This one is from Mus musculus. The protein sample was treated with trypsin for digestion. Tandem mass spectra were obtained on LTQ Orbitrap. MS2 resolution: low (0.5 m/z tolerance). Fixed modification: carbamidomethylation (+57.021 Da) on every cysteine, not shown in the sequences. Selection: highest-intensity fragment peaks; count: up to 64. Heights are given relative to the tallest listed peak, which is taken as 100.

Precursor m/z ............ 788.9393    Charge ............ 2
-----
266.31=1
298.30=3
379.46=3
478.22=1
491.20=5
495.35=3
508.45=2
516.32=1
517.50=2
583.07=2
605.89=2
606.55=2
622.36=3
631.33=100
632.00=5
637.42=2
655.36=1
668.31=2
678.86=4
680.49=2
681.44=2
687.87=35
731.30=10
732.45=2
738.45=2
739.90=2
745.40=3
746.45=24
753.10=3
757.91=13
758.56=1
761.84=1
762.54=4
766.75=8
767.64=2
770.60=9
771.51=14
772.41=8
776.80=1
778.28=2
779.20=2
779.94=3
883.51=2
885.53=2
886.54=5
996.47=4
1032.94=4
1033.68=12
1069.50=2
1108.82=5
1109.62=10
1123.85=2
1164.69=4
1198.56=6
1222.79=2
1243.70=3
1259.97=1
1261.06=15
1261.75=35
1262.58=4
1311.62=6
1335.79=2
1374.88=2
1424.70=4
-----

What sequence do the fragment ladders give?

Neutral precursor mass: 1575.864 Da, from m/z 788.9393 at charge 2+.

y series | from C-terminus | start H2O + H+ (19.018):
y? 379.46: +360.44 = residues not identified by this step
y? 637.42: +257.96 = maybe E + E
y? 771.51: +134.09 = residues not identified by this step
y? 886.54: +115.03 = D
y? 1033.68: +147.14 = F
y? 1164.69: +131.01 = M
y? 1261.75: +97.06 = P
y? 1374.88: +113.13 = L/I
Delta mass, final y ion to intact peptide (MH+): 201.99 = a gap that could be A + M, or D + S, or T + T

Series: b; read from: N-terminus; start: a proton (1.007):
b? 1069.50: +1068.49 = residues not identified by this step
b? 1198.56: +129.06 = E
b? 1311.62: +113.06 = L/I
b? 1424.70: +113.08 = L/I
Last b ion to MH+ minus water: 134.16 = residues not identified by this step

Given the precursor mass, the b ion at 1069.50 and the y ion at 637.42 break bonds that are 129.04 apart: E

These singly charged ions give only part of the sequence: [201.99 Da]LPMFD[134.09 Da]EELL[134.16 Da]. Each L may be isoleucine.

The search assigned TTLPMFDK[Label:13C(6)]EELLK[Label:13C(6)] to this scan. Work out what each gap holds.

The gap of 201.99 is TT, calculated 202.095.
The gap of 134.09 is K[Label:13C(6)], calculated 134.115.
The gap of 134.16 is K[Label:13C(6)], calculated 134.115.
The whole peptide comes to 1575.862 Da, against 1575.864 measured.

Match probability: 99%
Fragment annotation: 298.30 = b(3)-H2O; 379.46 = y(3); 622.36 = y(10)-H2O++; 631.33 = y(10)++; 637.42 = y(5); 678.86 = y(11)-H2O++; 687.87 = y(11)++; 771.51 = y(6); 772.41 = y(6) isotope; 779.94 = precursor-H2O++; 886.54 = y(7); 1033.68 = y(8); 1069.50 = b(9); 1164.69 = y(9); 1198.56 = b(10); 1243.70 = y(10)-H2O; 1261.75 = y(10); 1262.58 = y(10) isotope; 1311.62 = b(11); 1374.88 = y(11); 1424.70 = b(12)